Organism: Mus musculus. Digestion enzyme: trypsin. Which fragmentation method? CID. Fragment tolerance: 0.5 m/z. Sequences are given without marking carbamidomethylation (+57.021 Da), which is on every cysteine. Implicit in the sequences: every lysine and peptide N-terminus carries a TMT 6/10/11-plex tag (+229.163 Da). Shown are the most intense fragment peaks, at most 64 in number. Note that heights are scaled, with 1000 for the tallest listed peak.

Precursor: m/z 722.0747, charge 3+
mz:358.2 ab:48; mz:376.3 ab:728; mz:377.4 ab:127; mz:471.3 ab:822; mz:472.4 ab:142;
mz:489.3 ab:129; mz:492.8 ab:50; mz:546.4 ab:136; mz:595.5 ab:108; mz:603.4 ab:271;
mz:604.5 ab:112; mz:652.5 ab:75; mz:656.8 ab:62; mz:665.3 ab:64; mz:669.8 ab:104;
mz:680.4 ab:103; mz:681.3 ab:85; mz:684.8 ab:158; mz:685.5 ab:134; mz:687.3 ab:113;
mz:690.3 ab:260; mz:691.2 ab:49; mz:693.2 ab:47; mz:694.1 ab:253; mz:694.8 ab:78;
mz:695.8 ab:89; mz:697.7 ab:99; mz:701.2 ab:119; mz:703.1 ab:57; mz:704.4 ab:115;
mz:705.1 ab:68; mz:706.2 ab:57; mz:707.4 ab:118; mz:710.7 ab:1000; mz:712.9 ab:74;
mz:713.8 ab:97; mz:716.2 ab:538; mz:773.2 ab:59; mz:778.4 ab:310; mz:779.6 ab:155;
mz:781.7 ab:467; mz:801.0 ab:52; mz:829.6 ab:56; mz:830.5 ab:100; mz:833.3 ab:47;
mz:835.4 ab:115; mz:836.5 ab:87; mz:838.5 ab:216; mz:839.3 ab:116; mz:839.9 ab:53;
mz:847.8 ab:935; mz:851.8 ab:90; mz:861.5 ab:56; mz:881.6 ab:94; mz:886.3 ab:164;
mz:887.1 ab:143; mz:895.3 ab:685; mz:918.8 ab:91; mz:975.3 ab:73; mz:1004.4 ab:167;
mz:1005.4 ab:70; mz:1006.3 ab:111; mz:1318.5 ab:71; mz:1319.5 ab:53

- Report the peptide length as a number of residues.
  17 residues.

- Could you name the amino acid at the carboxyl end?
  K = lysine.

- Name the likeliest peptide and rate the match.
  QIPPLGPQENGNSGGIK
Estimated probability: 99%
Other contenders: none

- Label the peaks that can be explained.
  376.3,y1
489.3,y2
546.4,y3
603.4,y4
690.3,y5
861.5,y7
694.1,y12++
847.8,y15++
358.2,b1
471.3,b2
778.4,b5
595.5,b9++
652.5,b10++
781.7,b13++
895.3,b16++
684.8,y12-H2O++
801.0,b14-H2O++
829.6,b15-H2O++
838.5,b15++ or y15-H2O++
716.2,parent-H2O+++
377.4,y1 13C
604.5,y4 13C
691.2,y5 13C
779.6,b5 13C

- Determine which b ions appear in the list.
  b1, b2, b5, b9, b10, b13 and b16.